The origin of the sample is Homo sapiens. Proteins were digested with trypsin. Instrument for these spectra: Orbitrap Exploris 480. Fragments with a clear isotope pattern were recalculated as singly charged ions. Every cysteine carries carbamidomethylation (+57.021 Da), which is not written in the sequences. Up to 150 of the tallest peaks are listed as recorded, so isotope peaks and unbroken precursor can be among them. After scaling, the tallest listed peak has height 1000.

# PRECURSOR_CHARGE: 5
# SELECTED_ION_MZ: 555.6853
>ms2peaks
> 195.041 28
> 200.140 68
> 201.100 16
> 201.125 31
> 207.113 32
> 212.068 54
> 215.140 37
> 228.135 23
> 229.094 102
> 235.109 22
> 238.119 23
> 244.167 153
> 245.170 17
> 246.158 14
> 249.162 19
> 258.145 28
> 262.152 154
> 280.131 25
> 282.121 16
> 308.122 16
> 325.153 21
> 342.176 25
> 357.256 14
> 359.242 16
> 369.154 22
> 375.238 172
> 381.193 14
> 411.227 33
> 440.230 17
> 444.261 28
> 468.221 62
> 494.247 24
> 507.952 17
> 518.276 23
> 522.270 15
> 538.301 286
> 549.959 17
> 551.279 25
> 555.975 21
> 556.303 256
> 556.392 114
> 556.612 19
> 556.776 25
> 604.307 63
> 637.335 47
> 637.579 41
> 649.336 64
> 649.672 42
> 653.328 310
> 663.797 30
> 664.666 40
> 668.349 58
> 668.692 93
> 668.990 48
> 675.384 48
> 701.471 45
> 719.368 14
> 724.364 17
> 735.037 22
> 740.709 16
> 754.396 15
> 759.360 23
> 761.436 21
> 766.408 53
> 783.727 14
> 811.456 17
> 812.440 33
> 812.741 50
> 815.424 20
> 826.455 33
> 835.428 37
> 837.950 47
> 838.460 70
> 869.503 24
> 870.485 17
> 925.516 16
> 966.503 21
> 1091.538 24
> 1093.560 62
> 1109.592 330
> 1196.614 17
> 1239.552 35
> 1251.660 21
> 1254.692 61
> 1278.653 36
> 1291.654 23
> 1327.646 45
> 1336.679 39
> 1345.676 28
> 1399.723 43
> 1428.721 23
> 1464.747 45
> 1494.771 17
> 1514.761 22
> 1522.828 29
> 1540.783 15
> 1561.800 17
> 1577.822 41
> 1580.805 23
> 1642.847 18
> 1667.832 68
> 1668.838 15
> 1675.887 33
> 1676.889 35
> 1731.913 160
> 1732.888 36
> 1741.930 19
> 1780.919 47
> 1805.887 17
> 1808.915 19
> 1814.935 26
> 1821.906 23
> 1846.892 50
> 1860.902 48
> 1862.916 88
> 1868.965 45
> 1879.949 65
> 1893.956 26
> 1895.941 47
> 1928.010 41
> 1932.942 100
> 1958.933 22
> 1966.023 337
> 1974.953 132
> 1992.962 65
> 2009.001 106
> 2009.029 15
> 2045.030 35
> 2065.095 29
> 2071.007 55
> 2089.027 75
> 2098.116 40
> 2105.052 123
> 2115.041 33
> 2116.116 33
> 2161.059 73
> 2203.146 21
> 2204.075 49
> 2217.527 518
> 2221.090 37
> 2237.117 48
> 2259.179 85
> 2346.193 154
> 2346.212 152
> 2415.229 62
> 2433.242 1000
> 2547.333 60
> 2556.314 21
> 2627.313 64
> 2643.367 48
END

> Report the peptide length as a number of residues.
25 residues.

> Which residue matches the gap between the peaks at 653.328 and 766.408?
It works out to 113.080, which fits leucine or isoleucine (L/I) (residue mass 113.084).

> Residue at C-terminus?
It is arginine (R).

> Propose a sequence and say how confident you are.
NNISSGHVPHGPLTRPSEQLDYLSR
Reliability: 0.99

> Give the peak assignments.
262.152 [y2], 375.238 [y3], 538.301 [y4], 653.328 [y5], 766.408 [y6], 604.307 [y10 2+], 1464.747 [y12], 1577.822 [y13], 837.950 [y14 2+], 1731.913 [y15], 1868.965 [y16], 1966.023 [y17], 2065.095 [y18], 2259.179 [y20], 2346.193 [y21], 2433.242 [y22], 229.094 [b2], 342.176 [b3], 2009.001 [b19], 2237.117 [b21], 724.364 [y12-NH3 2+], 2415.229 [y22-H2O], 2643.367 [y24-NH3], 212.068 [b2-NH3], 325.153 [b3-NH3], 1862.916 [b18-H2O], 2105.052 [b20-NH3], 1291.654 [b24-H2O 2+], 201.100 [a2], 200.140 [NI-CO internal], 201.125 [IS internal], 215.140 [LT internal], 228.135 [NI internal], 282.121 [SGH internal], 369.154 [SSGH internal], 381.193 [SGHV internal]

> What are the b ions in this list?
b2, b3, b19 and b21.

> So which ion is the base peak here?
m/z 2433.242 = y22; the last 22 residues (SSGHVPHGPLTRPSEQLDYLSR), charge 1+.

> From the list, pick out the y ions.
y2, y3, y4, y5, y6, y10, y12, y13, y14, y15, y16, y17, y18, y20, y21 and y22.

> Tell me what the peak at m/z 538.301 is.
m/z 538.301 = y4; the last 4 residues (YLSR), charge 1+.